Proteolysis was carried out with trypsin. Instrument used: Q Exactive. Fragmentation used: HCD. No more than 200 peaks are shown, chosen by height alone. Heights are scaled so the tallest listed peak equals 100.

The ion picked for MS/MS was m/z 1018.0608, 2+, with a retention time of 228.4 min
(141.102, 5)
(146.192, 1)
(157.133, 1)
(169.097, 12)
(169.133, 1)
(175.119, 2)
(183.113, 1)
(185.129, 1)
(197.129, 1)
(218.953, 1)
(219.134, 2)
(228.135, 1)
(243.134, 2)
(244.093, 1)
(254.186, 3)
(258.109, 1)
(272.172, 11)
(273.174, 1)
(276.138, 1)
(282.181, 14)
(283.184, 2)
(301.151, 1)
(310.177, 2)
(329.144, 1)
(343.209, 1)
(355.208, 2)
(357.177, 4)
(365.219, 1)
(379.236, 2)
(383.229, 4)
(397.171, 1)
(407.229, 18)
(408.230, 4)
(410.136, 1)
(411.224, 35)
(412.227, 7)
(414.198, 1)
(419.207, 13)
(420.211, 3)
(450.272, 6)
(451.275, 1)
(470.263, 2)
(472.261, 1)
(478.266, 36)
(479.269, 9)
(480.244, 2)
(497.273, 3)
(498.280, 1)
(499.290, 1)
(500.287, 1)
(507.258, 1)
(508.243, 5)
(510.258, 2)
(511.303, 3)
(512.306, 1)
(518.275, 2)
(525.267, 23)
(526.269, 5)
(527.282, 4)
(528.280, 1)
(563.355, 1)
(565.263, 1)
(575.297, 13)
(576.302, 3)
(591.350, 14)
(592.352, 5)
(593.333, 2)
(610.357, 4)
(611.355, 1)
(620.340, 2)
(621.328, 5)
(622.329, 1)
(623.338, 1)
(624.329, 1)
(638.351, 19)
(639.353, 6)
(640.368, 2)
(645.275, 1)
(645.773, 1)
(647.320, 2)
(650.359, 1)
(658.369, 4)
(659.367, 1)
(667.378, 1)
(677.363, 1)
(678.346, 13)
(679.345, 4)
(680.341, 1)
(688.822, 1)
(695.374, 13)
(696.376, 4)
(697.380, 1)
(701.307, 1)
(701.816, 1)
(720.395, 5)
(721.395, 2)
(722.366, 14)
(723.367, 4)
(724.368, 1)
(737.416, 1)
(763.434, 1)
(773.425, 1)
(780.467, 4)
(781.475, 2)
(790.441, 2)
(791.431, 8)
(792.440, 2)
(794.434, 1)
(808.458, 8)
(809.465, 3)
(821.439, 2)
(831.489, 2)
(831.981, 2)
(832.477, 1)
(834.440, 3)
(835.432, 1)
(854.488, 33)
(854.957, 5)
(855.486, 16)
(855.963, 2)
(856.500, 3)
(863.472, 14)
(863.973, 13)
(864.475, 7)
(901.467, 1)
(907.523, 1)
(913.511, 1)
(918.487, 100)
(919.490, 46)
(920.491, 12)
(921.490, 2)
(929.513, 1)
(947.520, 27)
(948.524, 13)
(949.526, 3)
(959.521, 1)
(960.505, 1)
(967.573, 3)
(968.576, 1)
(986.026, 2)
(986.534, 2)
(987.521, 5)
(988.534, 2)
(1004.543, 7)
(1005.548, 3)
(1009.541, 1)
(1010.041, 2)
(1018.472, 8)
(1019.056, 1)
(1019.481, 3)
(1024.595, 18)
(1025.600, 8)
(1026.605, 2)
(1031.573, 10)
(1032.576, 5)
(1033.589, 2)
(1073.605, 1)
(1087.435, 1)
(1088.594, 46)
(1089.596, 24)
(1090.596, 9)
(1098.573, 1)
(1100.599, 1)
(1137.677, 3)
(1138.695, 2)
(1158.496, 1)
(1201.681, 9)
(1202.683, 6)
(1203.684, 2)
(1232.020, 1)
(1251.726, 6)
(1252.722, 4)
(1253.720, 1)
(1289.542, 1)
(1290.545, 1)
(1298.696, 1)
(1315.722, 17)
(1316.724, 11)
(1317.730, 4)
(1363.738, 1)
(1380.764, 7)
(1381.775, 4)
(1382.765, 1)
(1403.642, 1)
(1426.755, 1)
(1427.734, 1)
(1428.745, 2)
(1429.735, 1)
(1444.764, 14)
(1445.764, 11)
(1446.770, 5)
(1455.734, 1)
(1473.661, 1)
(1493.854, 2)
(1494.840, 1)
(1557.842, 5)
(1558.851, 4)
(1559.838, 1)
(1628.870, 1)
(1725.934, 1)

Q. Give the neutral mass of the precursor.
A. Computed: 2034.107 Da. Method: (m/z − 1.00728) × 2.

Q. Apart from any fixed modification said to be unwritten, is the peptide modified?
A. Yes, it bears cyclisation to pyroglutamate on the N-terminus and oxidation on M17.

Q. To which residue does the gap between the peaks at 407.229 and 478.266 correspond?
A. The residue mass of alanine (A) is 71.037, which matches the gap of 71.037.

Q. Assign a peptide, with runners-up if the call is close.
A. [-17.0265]-QVVPALENLGLPVFGVM[+15.9949]PR (prob. 99%)

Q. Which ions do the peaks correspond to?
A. 175.119: y1+ +R | 272.172: y2+ +P | 419.207: y3+ +M[+15.9949] | 518.275: y4+ +V | 575.297: y5+ +G | 722.366: y6+ +F | 821.439: y7+ +V | 918.487: y8+ +P | 1031.573: y9+ +L | 1088.594: y10+ +G | 1201.681: y11+ +L | 1315.722: y12+ +N | 658.369: y12++ | 1444.764: y13+ +E | 1557.842: y14+ +L | 1628.870: y15+ +A | 1725.934: y16+ +P | 863.472: y16++ | 310.177: b3+ +[-17.0265]-QVV | 407.229: b4+ +P | 478.266: b5+ +A | 591.350: b6+ +L | 720.395: b7+ +E | 834.440: b8+ +N | 947.520: b9+ +L | 1004.543: b10+ +G | 355.208: y3-CH4SO+ | 511.303: y5-CH4SO+ | 854.488: y8-CH4SO+ | 901.467: y8-NH3+ | 967.573: y9-CH4SO+ | 1024.595: y10-CH4SO+ | 1137.677: y11-CH4SO+ | 1251.726: y12-CH4SO+ | 1298.696: y12-NH3+ | 1380.764: y13-CH4SO+ | 1426.755: y13-H2O+ | 1427.734: y13-NH3+ | 1493.854: y14-CH4SO+ | 854.957: y16-NH3++ | 929.513: b9-H2O+ | 987.521: b10-NH3+ | 1100.599: b11-NH3+ | 183.113: a2+ | 282.181: a3+ | 379.236: a4+ | 450.272: a5+ | 563.355: a6+ | 1009.541: precursor-NH3++ | 141.102: int(PA-CO) | 157.133: int(AL-CO) | 169.097: int(PA) | 169.133: int(VP-CO) | 185.129: int(AL) | 197.129: int(VP) | 228.135: int(NL) | 243.134: int(LE) | 244.093: int(EN) | 357.177: int(LEN) | 411.224: int(PALE) | 414.198: int(ENLG) | 470.263: int(LENL) | 500.287: int(PVFGV) | 525.267: int(PALEN) | 638.351: int(PALENL) | 647.320: int(PVFGVM[+15.9949]) | 273.174: y2+ M+1 | 283.184: a3+ M+1 | 408.230: b4+ M+1 | 412.227: int(PALE) M+1 | 420.211: y3+ M+1 | 451.275: a5+ M+1 | 479.269: b5+ M+1 | 512.306: y5-CH4SO+ M+1 | 526.269: int(PALEN) M+1 | 576.302: y5+ M+1 | 592.352: b6+ M+1 | 639.353: int(PALENL) M+1 | 721.395: b7+ M+1 | 723.367: y6+ M+1 | 724.368: y6+ M+2 | 855.486: y8-CH4SO+ M+1 | 863.973: y16++ M+1 | 864.475: y16++ M+2 | 919.490: y8+ M+1 | 920.491: y8+ M+2 | 921.490: y8+ M+3 | 948.524: b9+ M+1 | 949.526: b9+ M+2 | 968.576: y9-CH4SO+ M+1 | 988.534: b10-NH3+ M+1 | 1005.548: b10+ M+1 | 1010.041: precursor-NH3++ M+1 | 1025.600: y10-CH4SO+ M+1 | 1026.605: y10-CH4SO+ M+2 | 1032.576: y9+ M+1 | 1089.596: y10+ M+1 | 1090.596: y10+ M+2 | 1202.683: y11+ M+1 | 1203.684: y11+ M+2 | 1252.722: y12-CH4SO+ M+1 | 1253.720: y12-CH4SO+ M+2 | 1316.724: y12+ M+1 | 1317.730: y12+ M+2 | 1381.775: y13-CH4SO+ M+1 | 1428.745: y13-NH3+ M+1 | 1445.764: y13+ M+1 | 1446.770: y13+ M+2 | 1558.851: y14+ M+1

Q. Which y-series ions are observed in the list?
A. y1, y2, y3, y4, y5, y6, y7, y8, y9, y10, y11, y12, y13, y14, y15 and y16.

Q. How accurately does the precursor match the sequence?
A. Calc. m/z 1018.0559, error +4.8 ppm.